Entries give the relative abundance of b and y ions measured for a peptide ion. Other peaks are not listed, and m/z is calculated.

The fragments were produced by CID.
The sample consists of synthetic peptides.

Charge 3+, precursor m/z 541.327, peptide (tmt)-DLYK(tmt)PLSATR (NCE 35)
m/z=639.393; RelativeIntensity=1000; label=y(9)++
m/z=489.805; RelativeIntensity=810; label=b(4)++
m/z=724.432; RelativeIntensity=760; label=b(9)++
m/z=638.389; RelativeIntensity=470; label=b(7)++
m/z=673.908; RelativeIntensity=430; label=b(8)++
m/z=644.373; RelativeIntensity=410; label=y(6)
m/z=594.873; RelativeIntensity=310; label=b(6)++
m/z=345.197; RelativeIntensity=300; label=b(1)
m/z=582.851; RelativeIntensity=210; label=y(8)++
m/z=175.119; RelativeIntensity=120; label=y(1)
m/z=434.236; RelativeIntensity=100; label=y(4)
m/z=458.281; RelativeIntensity=100; label=b(2)
m/z=621.345; RelativeIntensity=100; label=b(3)
m/z=501.319; RelativeIntensity=90; label=y(7)++
m/z=347.204; RelativeIntensity=30; label=y(3)
m/z=547.320; RelativeIntensity=10; label=y(5)
m/z=978.602; RelativeIntensity=10; label=b(4)

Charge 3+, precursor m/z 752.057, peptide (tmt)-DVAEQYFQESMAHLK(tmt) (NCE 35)
m/z=376.276; RelativeIntensity=1000; label=y(1)
m/z=489.360; RelativeIntensity=1000; label=y(2)
m/z=626.419; RelativeIntensity=940; label=y(3)
m/z=935.467; RelativeIntensity=870; label=b(6)
m/z=772.404; RelativeIntensity=690; label=b(5)
m/z=883.406; RelativeIntensity=670; label=b(13)++
m/z=697.456; RelativeIntensity=660; label=y(4)
m/z=1082.536; RelativeIntensity=560; label=b(7)
m/z=939.948; RelativeIntensity=520; label=b(14)++
m/z=345.197; RelativeIntensity=430; label=b(1)
m/z=915.528; RelativeIntensity=410; label=y(6)
m/z=644.345; RelativeIntensity=260; label=b(4)
m/z=522.789; RelativeIntensity=240; label=y(7)++
m/z=1044.571; RelativeIntensity=240; label=y(7)
m/z=458.268; RelativeIntensity=230; label=y(6)++
m/z=828.496; RelativeIntensity=230; label=y(5)
m/z=1628.746; RelativeIntensity=230; label=b(12)
m/z=313.713; RelativeIntensity=220; label=y(3)++
m/z=515.303; RelativeIntensity=160; label=b(3)
m/z=660.353; RelativeIntensity=160; label=y(9)++
m/z=1339.637; RelativeIntensity=150; label=b(9)
m/z=955.488; RelativeIntensity=140; label=y(14)++
m/z=1210.594; RelativeIntensity=130; label=b(8)
m/z=870.435; RelativeIntensity=120; label=y(12)++
m/z=586.818; RelativeIntensity=100; label=y(8)++
m/z=444.266; RelativeIntensity=90; label=b(2)
m/z=1172.630; RelativeIntensity=90; label=y(8)
m/z=349.232; RelativeIntensity=80; label=y(4)++
m/z=905.953; RelativeIntensity=70; label=y(13)++
m/z=1557.709; RelativeIntensity=70; label=b(11)
m/z=805.914; RelativeIntensity=60; label=y(11)++
m/z=1426.669; RelativeIntensity=50; label=b(10)
m/z=741.884; RelativeIntensity=40; label=y(10)++
m/z=1319.698; RelativeIntensity=40; label=y(9)
m/z=414.752; RelativeIntensity=30; label=y(5)++
m/z=1610.820; RelativeIntensity=20; label=y(11)

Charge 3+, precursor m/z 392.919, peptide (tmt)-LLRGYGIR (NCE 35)
m/z=501.819; RelativeIntensity=1000; label=b(7)++
m/z=445.276; RelativeIntensity=560; label=b(6)++
m/z=565.309; RelativeIntensity=520; label=y(5)
m/z=345.224; RelativeIntensity=470; label=y(3)
m/z=306.723; RelativeIntensity=440; label=b(3)++
m/z=175.119; RelativeIntensity=320; label=y(1)
m/z=343.254; RelativeIntensity=290; label=b(1)
m/z=456.338; RelativeIntensity=270; label=b(2)
m/z=508.288; RelativeIntensity=130; label=y(4)
m/z=417.751; RelativeIntensity=120; label=y(7)++
m/z=889.546; RelativeIntensity=70; label=b(6)
m/z=335.234; RelativeIntensity=50; label=b(4)++
m/z=416.766; RelativeIntensity=50; label=b(5)++
m/z=288.203; RelativeIntensity=40; label=y(2)
m/z=254.648; RelativeIntensity=30; label=y(4)++
m/z=361.209; RelativeIntensity=20; label=y(6)++

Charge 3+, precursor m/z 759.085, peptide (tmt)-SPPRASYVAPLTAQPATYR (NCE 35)
m/z=834.967; RelativeIntensity=1000; label=b(14)++
m/z=579.827; RelativeIntensity=920; label=b(9)++
m/z=1117.600; RelativeIntensity=760; label=y(10)
m/z=607.320; RelativeIntensity=700; label=y(5)
m/z=735.378; RelativeIntensity=560; label=y(6)
m/z=907.463; RelativeIntensity=550; label=y(8)
m/z=684.896; RelativeIntensity=470; label=b(11)++
m/z=1158.647; RelativeIntensity=380; label=b(9)
m/z=980.026; RelativeIntensity=370; label=y(18)++
m/z=628.353; RelativeIntensity=360; label=b(10)++
m/z=806.416; RelativeIntensity=340; label=y(7)
m/z=544.309; RelativeIntensity=310; label=b(8)++
m/z=738.446; RelativeIntensity=250; label=b(5)
m/z=770.938; RelativeIntensity=230; label=b(13)++
m/z=1051.068; RelativeIntensity=200; label=b(18)++
m/z=494.774; RelativeIntensity=190; label=b(7)++
m/z=1020.547; RelativeIntensity=170; label=y(9)
m/z=559.304; RelativeIntensity=160; label=y(10)++
m/z=1188.637; RelativeIntensity=160; label=y(11)
m/z=317.202; RelativeIntensity=150; label=b(1)
m/z=969.536; RelativeIntensity=120; label=b(17)++
m/z=1087.610; RelativeIntensity=120; label=b(8)
m/z=725.888; RelativeIntensity=110; label=y(13)++
m/z=644.356; RelativeIntensity=100; label=y(12)++
m/z=334.208; RelativeIntensity=70; label=b(4)++
m/z=988.541; RelativeIntensity=70; label=b(7)
m/z=511.308; RelativeIntensity=60; label=b(3)
m/z=825.478; RelativeIntensity=60; label=b(6)
m/z=931.500; RelativeIntensity=60; label=y(17)++
m/z=1287.706; RelativeIntensity=60; label=y(12)
m/z=510.267; RelativeIntensity=50; label=y(4)
m/z=883.494; RelativeIntensity=50; label=b(15)++
m/z=919.012; RelativeIntensity=50; label=b(16)++
m/z=413.243; RelativeIntensity=40; label=b(6)++
m/z=439.230; RelativeIntensity=40; label=y(3)
m/z=1368.784; RelativeIntensity=40; label=b(11)
m/z=1608.838; RelativeIntensity=40; label=y(15)
m/z=338.182; RelativeIntensity=30; label=y(2)
m/z=594.822; RelativeIntensity=30; label=y(11)++
m/z=667.409; RelativeIntensity=30; label=b(4)
m/z=1668.927; RelativeIntensity=30; label=b(14)
m/z=304.164; RelativeIntensity=20; label=y(5)++
m/z=403.711; RelativeIntensity=20; label=y(7)++
m/z=454.235; RelativeIntensity=20; label=y(8)++
m/z=1450.769; RelativeIntensity=20; label=y(13)
m/z=1537.801; RelativeIntensity=20; label=y(14)
m/z=1540.869; RelativeIntensity=20; label=b(13)
m/z=369.727; RelativeIntensity=10; label=b(5)++
m/z=414.255; RelativeIntensity=10; label=b(2)
m/z=804.923; RelativeIntensity=10; label=y(15)++